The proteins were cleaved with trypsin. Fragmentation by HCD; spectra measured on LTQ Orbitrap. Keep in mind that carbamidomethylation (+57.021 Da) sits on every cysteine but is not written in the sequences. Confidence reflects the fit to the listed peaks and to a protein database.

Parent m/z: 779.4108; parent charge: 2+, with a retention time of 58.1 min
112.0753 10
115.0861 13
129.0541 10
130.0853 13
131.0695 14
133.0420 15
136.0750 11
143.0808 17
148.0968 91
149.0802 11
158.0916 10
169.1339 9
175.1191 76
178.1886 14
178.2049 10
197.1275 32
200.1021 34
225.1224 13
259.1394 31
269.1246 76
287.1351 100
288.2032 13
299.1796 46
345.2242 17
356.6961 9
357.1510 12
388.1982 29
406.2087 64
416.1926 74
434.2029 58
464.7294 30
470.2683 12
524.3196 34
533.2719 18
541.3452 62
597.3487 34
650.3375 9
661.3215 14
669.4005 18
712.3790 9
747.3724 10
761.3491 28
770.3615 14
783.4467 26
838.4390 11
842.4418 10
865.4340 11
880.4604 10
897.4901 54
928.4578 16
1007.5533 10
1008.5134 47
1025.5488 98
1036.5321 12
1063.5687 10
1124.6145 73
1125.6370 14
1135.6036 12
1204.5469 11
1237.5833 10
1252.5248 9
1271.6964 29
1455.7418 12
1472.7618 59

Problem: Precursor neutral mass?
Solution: From (m/z − 1.00728) × 2 we get 1556.807 Da.

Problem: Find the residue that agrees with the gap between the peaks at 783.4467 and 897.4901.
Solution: The gap equals 114.0434 and corresponds to asparagine (N), which has a residue mass of 114.0429.

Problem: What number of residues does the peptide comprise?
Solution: The peptide has 15 residues.

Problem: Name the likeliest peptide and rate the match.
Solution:
  [+28.0313]-GGGSFVQNNQPVGLR | 0.90

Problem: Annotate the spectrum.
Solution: {"b4": 287.14, "y9": 1025.55, "y1": 175.12, "b4-18": 269.12, "b5-18": 416.19, "y10": 1124.61, "a5": 406.21, "y5": 541.35, "y14": 1472.76, "b5": 434.20, "y8": 897.49, "y9-17": 1008.51, "y5-17": 524.32, "b3": 200.10, "internal PV": 197.13, "a4": 259.14, "y11": 1271.70, "y7": 783.45, "b6": 533.27, "y6": 669.40, "y3": 345.22, "b2": 143.08, "a2": 115.09, "y2": 288.20, "y14-17": 1455.74, "internal QNN": 357.15, "y8-17": 880.46, "y1-17": 158.09, "internal PV-28": 169.13}

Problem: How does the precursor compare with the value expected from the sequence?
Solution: theoretical_mz=779.4102; error=+0.7 ppm.